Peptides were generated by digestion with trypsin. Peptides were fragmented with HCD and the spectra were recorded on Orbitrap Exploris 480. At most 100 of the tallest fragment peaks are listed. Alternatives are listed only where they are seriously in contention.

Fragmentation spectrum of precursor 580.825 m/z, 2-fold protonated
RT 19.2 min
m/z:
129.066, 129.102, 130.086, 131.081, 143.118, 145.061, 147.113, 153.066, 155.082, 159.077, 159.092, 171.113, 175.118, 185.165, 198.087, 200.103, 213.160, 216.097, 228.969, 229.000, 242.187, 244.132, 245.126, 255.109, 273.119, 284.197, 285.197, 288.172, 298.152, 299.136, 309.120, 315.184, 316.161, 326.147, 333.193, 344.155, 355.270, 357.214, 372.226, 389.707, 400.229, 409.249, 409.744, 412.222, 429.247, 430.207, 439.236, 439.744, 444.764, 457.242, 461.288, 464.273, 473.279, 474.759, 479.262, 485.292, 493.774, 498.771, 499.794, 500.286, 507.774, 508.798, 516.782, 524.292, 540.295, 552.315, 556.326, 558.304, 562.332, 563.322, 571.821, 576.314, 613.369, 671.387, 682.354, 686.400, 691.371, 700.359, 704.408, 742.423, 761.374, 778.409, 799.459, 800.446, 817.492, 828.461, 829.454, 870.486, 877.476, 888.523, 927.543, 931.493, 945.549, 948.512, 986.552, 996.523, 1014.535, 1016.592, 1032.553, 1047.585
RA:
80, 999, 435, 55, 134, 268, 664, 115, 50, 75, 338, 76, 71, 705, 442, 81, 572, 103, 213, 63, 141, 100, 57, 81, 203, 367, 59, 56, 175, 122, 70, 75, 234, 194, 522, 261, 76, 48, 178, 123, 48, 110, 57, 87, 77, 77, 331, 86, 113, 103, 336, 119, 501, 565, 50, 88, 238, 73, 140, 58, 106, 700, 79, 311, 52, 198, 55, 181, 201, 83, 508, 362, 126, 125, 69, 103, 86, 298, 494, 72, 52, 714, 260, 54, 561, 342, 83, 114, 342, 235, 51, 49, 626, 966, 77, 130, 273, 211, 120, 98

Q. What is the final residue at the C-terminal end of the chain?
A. That is lysine (K).

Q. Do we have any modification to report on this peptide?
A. None to report.

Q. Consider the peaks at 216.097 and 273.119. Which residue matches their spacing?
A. A gap of 57.022 fits glycine (G), residue mass 57.021.

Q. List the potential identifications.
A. {"GSAGALKDKWK": "99%"}

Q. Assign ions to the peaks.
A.
147.113 → y1
333.193 → y2
461.288 → y3
576.314 → y4
704.408 → y5
817.492 → y6
409.249 → y6^2
888.523 → y7
444.764 → y7^2
945.549 → y8
473.279 → y8^2
1016.592 → y9
508.798 → y9^2
552.315 → y10^2
145.061 → b2
216.097 → b3
273.119 → b4
344.155 → b5
457.242 → b6
700.359 → b8
828.461 → b9
1014.535 → b10
507.774 → b10^2
129.102 → y1-H2O
130.086 → y1-NH3
315.184 → y2-H2O
316.161 → y2-NH3
558.304 → y4-H2O
686.400 → y5-H2O
927.543 → y8-H2O
464.273 → y8-H2O^2
499.794 → y9-H2O^2
500.286 → y9-NH3^2
198.087 → b3-H2O
255.109 → b4-H2O
326.147 → b5-H2O
439.236 → b6-H2O
682.354 → b8-H2O
996.523 → b10-H2O
498.771 → b10-H2O^2
245.126 → a4
429.247 → a6
571.821 → p-H2O^2
129.066 → internal-AG
131.081 → internal-SA-CO
159.077 → internal-SA
200.103 → internal-AGA
242.187 → internal-LK
244.132 → internal-KD
357.214 → internal-LKD
372.226 → internal-KDK
430.207 → internal-DKW
159.092 → immonium W

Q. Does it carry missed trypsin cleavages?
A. 2 altogether: after K7 and K9.

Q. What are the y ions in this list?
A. y1, y2, y3, y4, y5, y6, y7, y8, y9 and y10.